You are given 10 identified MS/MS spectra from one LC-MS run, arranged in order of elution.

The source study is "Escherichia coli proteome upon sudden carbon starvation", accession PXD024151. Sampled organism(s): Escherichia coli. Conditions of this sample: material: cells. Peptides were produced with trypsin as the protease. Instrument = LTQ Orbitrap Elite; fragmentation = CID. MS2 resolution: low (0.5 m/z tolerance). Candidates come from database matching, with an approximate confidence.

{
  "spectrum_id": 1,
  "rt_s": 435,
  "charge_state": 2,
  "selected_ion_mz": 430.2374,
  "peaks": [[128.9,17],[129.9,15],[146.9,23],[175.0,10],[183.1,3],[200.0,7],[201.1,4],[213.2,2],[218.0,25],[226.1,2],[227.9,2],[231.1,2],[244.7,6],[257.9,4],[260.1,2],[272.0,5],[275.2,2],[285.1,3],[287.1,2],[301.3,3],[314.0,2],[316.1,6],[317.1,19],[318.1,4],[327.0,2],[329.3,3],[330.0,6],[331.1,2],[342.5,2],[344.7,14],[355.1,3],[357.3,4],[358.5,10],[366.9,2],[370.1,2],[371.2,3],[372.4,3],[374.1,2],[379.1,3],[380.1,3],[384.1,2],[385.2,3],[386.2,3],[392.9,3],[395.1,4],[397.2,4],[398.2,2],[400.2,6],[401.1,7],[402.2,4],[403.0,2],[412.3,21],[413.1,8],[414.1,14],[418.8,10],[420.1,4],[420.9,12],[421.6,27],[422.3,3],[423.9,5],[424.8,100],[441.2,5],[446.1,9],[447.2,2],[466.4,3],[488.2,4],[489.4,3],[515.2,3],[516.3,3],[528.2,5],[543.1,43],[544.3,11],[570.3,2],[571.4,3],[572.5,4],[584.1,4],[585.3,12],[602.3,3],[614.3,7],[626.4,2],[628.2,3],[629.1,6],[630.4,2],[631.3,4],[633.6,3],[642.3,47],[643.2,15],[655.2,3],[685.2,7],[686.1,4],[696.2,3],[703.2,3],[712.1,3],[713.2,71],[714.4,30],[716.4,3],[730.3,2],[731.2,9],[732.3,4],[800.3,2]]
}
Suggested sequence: RQEEVAK
Reliability: 99%
Assignments: 128.9 a1 or y1-H2O, 146.9 y1, 218.0 y2, 285.1 b2, 317.1 y3, 386.2 a3, 414.1 b3, 446.1 y4, 447.2 y4 iso1, 543.1 b4, 544.3 b4 iso1, 642.3 b5, 643.2 b5 iso1, 696.2 b6-NH3, 703.2 y6, 713.2 b6, 714.4 b6 iso1

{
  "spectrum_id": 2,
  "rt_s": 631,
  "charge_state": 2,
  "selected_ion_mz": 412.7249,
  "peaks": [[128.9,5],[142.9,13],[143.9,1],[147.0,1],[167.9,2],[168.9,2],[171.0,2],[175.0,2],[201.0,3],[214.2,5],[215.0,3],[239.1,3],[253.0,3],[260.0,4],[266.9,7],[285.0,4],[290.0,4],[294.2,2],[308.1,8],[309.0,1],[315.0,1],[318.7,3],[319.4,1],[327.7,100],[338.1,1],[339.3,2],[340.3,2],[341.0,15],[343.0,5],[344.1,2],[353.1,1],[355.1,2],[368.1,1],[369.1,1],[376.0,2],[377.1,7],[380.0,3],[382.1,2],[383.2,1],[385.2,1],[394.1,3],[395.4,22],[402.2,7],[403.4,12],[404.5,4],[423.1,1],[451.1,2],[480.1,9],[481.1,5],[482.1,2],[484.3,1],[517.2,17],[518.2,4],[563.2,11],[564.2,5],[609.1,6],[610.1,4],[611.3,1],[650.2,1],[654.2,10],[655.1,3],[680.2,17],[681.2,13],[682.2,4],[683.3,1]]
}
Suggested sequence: AVHDNLR
Reliability: 99%
Assignments: 142.9 a2, 171.0 b2, 175.0 y1, 290.0 b3-H2O, 308.1 b3, 327.7 y5 2+, 402.2 y3, 403.4 p-H2O 2+, 517.2 y4, 518.2 y4 iso1, 654.2 y5, 655.1 y5 iso1

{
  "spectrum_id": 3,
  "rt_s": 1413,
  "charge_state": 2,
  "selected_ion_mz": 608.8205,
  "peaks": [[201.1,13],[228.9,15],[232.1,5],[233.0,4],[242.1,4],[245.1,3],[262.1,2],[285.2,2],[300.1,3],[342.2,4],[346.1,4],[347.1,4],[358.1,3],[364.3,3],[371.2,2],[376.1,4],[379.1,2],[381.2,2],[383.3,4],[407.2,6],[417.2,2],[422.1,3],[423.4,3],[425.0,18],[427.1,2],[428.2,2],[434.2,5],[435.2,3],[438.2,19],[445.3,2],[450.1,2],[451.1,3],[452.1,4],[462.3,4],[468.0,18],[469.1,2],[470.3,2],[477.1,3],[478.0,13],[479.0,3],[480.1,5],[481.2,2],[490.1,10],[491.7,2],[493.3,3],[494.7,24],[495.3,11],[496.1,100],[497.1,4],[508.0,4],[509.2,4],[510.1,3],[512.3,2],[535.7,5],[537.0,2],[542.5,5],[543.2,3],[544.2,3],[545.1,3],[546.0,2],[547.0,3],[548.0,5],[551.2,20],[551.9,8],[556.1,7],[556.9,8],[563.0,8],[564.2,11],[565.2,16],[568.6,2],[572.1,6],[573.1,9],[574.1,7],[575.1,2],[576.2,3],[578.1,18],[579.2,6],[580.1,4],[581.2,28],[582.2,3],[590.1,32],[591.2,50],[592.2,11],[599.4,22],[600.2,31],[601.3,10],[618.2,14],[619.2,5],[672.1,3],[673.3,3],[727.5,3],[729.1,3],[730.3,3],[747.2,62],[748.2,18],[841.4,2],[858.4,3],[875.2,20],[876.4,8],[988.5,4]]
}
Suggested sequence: DLLKEQNNRS
Reliability: 99%
Assignments: 201.1 a2, 228.9 b2, 262.1 y2, 342.2 b3, 376.1 y3, 438.2 y7 2+, 452.1 b4-H2O, 490.1 y4, 494.7 y8 2+, 551.2 y9 2+, 581.2 b5-H2O, 618.2 y5, 619.2 y5 iso1, 747.2 y6, 748.2 y6 iso1, 841.4 b7, 875.2 y7

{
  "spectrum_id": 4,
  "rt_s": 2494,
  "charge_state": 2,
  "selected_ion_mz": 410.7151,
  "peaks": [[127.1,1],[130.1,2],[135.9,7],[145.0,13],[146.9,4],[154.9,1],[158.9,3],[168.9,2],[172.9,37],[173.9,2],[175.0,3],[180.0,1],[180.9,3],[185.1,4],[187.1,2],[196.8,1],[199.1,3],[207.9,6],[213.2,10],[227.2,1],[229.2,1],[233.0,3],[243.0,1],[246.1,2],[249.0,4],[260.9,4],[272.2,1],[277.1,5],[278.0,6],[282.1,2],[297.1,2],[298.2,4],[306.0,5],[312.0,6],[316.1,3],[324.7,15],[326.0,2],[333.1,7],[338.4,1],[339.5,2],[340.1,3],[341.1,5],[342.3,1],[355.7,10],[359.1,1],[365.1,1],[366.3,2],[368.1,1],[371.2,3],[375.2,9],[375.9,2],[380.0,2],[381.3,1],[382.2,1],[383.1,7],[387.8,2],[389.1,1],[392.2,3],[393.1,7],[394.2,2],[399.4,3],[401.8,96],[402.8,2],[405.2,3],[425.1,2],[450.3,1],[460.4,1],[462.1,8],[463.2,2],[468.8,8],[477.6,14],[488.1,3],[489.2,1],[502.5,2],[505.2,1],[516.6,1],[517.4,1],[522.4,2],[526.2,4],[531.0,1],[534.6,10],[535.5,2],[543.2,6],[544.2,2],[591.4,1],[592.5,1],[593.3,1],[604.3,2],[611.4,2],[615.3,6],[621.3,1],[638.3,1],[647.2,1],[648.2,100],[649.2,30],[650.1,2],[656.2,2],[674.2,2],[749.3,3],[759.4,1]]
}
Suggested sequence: ATWESVK
Reliability: 99%
Assignments: 145.0 a2, 146.9 y1, 158.9 imm. W, 172.9 b2, 246.1 y2, 324.7 y5 2+, 333.1 y3, 341.1 b3-H2O, 375.2 y6 2+, 401.8 p-H2O 2+, 462.1 y4, 463.2 y4 iso1, 488.1 b4, 489.2 b4 iso1, 648.2 y5, 649.2 y5 iso1, 749.3 y6

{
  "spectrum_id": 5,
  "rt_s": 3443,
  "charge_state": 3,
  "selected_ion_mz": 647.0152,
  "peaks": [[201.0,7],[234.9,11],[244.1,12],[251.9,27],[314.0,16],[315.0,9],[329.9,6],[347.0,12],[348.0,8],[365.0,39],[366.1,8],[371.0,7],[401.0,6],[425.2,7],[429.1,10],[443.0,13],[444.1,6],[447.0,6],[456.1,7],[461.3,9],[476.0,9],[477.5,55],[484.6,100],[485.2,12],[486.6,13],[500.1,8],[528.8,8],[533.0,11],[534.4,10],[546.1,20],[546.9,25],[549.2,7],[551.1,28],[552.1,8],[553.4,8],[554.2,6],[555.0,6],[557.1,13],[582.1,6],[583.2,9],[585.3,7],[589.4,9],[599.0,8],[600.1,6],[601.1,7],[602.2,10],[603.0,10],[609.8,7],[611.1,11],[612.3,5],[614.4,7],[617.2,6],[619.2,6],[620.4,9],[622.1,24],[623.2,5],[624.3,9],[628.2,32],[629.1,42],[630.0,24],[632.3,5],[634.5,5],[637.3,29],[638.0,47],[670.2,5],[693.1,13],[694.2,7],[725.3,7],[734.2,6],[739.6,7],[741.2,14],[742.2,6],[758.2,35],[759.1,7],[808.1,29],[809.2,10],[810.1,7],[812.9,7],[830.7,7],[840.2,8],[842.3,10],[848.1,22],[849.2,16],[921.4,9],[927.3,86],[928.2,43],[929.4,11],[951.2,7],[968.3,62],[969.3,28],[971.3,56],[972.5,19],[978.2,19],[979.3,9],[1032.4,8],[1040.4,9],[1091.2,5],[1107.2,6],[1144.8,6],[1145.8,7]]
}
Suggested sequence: GKANTGVTLEPINSQNAPK
Reliability: 99%
Assignments: 244.1 y2, 365.0 b8 2+, 371.0 b4, 429.1 y4, 484.6 y9 2+, 486.6 b10 2+, 549.2 y10 2+, 557.1 y5, 611.1 b7-NH3, 612.3 b7-NH3 iso1, 628.2 b7, 734.2 y14 2+, 741.2 y7-NH3, 742.2 y7-NH3 iso1, 758.2 y7, 759.1 y7 iso1, 812.9 b16 2+, 842.3 b9, 848.1 b17 2+, 968.3 y9, 969.3 y9 iso1, 971.3 b10

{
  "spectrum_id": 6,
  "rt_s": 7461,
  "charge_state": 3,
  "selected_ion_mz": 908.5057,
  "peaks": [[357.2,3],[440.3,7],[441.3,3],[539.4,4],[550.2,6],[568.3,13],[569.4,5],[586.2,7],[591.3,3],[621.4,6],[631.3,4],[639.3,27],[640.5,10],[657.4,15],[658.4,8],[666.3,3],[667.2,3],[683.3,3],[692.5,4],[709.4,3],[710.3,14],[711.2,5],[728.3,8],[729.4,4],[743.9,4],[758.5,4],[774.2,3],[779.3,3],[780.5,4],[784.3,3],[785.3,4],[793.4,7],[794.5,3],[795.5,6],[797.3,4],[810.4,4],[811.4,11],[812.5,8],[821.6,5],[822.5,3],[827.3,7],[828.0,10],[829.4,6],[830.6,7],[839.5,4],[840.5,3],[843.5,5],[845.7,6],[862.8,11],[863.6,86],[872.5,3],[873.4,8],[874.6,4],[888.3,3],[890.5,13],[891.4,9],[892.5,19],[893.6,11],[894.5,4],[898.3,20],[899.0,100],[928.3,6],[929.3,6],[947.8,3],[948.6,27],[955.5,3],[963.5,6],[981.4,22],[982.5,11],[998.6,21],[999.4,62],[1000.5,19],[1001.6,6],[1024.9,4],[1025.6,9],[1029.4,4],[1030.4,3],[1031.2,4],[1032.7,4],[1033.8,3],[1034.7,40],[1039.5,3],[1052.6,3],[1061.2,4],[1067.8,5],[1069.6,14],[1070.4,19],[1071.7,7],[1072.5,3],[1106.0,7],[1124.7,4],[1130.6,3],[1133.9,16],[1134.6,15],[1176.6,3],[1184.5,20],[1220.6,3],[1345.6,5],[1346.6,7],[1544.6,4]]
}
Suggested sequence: ATLATGAAATVAAPVFSLANSGGPRPQVK
Reliability: 90%
Assignments: 568.3 b7-H2O, 569.4 b7-H2O iso1, 586.2 b7, 639.3 b8-H2O, 640.5 b8-H2O iso1, 657.4 b8, 658.4 b8 iso1, 710.3 b9-H2O, 711.2 b9-H2O iso1, 728.3 b9, 811.4 b10-H2O, 828.0 y16 2+, 829.4 b10, 862.8 y17 2+, 898.3 y18 2+, 928.3 b11, 981.4 b12-H2O, 982.5 b12-H2O iso1, 998.6 y20 2+, 999.4 b12, 1039.5 y10, 1069.6 y22 2+, 1070.4 b13, 1133.9 y24 2+, 1184.5 y25 2+

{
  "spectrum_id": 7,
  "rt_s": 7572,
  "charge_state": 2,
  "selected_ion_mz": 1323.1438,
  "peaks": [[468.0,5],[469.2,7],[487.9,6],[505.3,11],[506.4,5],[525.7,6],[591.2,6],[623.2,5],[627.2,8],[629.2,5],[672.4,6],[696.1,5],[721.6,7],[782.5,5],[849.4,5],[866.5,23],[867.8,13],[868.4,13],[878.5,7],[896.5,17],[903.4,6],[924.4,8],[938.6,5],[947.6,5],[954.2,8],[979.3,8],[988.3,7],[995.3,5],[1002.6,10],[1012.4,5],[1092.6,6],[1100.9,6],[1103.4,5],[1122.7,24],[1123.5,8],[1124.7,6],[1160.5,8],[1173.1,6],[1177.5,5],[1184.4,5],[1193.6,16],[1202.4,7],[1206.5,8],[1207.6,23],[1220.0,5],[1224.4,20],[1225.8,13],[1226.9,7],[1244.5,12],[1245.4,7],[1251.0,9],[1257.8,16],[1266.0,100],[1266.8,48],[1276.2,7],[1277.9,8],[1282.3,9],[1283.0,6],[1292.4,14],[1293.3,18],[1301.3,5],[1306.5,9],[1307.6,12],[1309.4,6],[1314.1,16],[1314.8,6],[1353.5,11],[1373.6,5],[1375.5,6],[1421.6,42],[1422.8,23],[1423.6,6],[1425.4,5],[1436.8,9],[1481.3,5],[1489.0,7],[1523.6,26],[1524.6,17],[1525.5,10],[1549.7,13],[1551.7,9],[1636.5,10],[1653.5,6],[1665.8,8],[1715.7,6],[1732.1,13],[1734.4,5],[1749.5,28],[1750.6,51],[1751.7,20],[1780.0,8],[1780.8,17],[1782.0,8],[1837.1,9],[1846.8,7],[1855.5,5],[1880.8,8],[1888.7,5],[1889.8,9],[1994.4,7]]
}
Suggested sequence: DGAQLAALRPEVAEQTETMEQAMR
Reliability: 90%
Assignments: 468.0 b5-NH3, 505.3 y4, 627.2 b7, 849.4 y7-NH3, 866.5 y7 or y15-H2O 2+, 868.4 a9, 878.5 b9-H2O, 896.5 b9, 995.3 y8, 1122.7 b11, 1123.5 b11 iso1, 1193.6 a12, 1206.5 y10-H2O, 1207.6 y10-NH3, 1224.4 y10, 1266.0 y23 2+, 1292.4 b13, 1314.1 p-H2O 2+, 1353.5 y11, 1421.6 b14, 1422.8 b14 iso1, 1523.6 y13, 1524.6 y13 iso1, 1549.7 b15, 1749.5 y15, 1780.0 b17, 1880.8 b18, 1888.7 y16-NH3

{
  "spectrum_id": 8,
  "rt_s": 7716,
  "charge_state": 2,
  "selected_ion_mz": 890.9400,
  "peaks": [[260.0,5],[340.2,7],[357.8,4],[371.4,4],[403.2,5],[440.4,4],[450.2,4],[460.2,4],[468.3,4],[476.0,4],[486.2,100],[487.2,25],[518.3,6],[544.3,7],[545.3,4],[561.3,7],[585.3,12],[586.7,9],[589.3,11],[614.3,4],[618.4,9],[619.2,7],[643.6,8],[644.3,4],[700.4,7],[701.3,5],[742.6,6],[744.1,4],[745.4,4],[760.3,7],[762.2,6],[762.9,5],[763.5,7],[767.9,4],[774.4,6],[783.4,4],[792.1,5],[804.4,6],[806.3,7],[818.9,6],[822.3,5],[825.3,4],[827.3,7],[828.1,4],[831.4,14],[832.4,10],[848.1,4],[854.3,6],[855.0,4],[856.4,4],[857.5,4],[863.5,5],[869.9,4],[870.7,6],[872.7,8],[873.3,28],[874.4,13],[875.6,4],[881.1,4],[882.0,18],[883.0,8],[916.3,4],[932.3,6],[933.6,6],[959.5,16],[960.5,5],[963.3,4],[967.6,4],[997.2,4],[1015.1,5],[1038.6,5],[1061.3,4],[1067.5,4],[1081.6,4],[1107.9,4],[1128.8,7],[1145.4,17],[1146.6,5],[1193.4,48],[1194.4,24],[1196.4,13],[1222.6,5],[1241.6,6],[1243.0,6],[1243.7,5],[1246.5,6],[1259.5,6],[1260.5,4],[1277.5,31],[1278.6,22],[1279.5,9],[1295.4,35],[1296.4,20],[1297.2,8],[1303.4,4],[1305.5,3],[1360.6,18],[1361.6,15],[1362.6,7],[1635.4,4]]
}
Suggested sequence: GSLYGGTWQMDVPELK
Reliability: 99%
Assignments: 260.0 y2, 403.2 b4-H2O, 450.2 a5, 460.2 b5-H2O, 468.3 y4-H2O, 486.2 y4, 487.2 y4 iso1, 585.3 y5, 643.6 y11-H2O 2+, 700.4 y6, 818.9 y14 2+, 822.3 b8, 831.4 y7, 882.0 p-H2O 2+, 932.3 b9-H2O, 959.5 y8, 960.5 y8 iso1, 1145.4 y9, 1146.6 y9 iso1, 1196.4 b11, 1246.5 y10, 1277.5 b12-H2O, 1278.6 b12-H2O iso1, 1295.4 b12, 1296.4 b12 iso1, 1360.6 y12, 1361.6 y12 iso1

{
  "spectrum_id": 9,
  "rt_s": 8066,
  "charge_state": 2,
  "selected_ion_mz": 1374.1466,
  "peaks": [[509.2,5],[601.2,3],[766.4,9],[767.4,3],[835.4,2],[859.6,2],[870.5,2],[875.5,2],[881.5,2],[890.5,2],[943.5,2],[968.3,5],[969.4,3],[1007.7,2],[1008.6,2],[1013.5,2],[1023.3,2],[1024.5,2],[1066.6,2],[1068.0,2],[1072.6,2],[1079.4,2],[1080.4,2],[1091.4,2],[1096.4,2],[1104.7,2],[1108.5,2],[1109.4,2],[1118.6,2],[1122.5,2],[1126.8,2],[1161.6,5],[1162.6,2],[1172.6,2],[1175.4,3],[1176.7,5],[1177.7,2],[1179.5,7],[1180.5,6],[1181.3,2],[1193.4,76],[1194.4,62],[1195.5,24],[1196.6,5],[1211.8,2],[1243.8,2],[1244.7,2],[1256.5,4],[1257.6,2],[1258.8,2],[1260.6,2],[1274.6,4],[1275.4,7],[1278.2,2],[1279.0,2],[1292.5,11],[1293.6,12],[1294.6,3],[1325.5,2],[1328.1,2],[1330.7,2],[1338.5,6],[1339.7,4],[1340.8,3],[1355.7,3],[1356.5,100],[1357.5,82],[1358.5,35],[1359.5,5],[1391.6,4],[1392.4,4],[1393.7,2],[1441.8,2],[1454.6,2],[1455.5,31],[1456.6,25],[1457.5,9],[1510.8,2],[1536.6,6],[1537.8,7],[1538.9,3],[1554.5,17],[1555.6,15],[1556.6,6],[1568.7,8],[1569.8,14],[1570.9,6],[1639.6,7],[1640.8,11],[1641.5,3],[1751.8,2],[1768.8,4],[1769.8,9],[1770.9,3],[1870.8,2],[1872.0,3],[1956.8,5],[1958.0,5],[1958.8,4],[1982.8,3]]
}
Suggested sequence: LGVDC(+57.02)VFSTEALVYPQSDGTVC(+57.02)AMK
Reliability: 99%
Assignments: 509.2 y4, 766.4 y7, 767.4 y7 iso1, 968.3 y9, 969.4 y9 iso1, 1096.4 y10, 1161.6 b11-H2O, 1162.6 b11-H2O iso1, 1175.4 y11-H2O, 1179.5 b11, 1180.5 b11 iso1, 1193.4 y11, 1194.4 y11 iso1, 1274.6 b12-H2O, 1292.5 b12, 1338.5 y12-H2O, 1356.5 y12, 1357.5 y12 iso1, 1391.6 b13, 1392.4 b13 iso1, 1455.5 y13, 1456.6 y13 iso1, 1536.6 b14-H2O, 1554.5 b14, 1555.6 b14 iso1, 1568.7 y14, 1639.6 y15, 1768.8 y16, 1956.8 y18

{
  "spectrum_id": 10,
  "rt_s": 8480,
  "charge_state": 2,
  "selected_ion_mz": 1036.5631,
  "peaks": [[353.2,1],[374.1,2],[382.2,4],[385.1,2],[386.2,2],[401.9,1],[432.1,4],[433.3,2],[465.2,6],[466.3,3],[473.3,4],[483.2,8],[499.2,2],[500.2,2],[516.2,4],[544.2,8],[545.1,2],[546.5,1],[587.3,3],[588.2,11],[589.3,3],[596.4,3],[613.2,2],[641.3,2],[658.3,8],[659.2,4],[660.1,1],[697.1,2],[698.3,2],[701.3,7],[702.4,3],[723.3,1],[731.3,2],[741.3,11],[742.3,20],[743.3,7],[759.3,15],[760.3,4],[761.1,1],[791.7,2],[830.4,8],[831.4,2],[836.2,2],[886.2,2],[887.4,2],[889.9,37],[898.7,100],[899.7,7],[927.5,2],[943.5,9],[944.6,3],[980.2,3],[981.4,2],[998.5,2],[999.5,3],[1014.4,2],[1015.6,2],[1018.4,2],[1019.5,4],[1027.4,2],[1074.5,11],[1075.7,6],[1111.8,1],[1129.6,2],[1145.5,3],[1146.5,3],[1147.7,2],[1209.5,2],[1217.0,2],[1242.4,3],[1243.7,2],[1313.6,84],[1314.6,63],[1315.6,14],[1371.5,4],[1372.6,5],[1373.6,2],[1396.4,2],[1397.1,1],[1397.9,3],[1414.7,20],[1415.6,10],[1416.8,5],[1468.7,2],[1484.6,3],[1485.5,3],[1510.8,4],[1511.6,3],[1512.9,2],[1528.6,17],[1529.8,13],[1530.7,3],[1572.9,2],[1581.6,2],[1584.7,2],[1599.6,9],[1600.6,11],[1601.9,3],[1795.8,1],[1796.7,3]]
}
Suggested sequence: LYPVANTPAAMLELGVEGVK
Reliability: 99%
Assignments: 374.1 b3, 432.1 y4, 473.3 b4, 516.2 a5, 544.2 b5, 545.1 b5 iso1, 588.2 y6, 589.3 y6 iso1, 641.3 b6-NH3, 658.3 b6, 659.2 b6 iso1, 701.3 y7, 702.4 y7 iso1, 731.3 a7, 741.3 b7-H2O, 742.3 b7-NH3, 743.3 b7-NH3 iso1, 759.3 b7, 760.3 b7 iso1, 830.4 y8, 831.4 y8 iso1, 889.9 y18-H2O 2+, 898.7 y18 2+, 943.5 y9, 944.6 y9 iso1, 998.5 b10, 1027.4 p-H2O 2+, 1074.5 y10, 1075.7 y10 iso1, 1129.6 b11, 1145.5 y11, 1242.4 b12, 1313.6 y13, 1314.6 y13 iso1, 1371.5 b13, 1414.7 y14, 1415.6 y14 iso1, 1484.6 b14, 1485.5 b14 iso1, 1510.8 y15-H2O, 1528.6 y15, 1529.8 y15 iso1, 1599.6 y16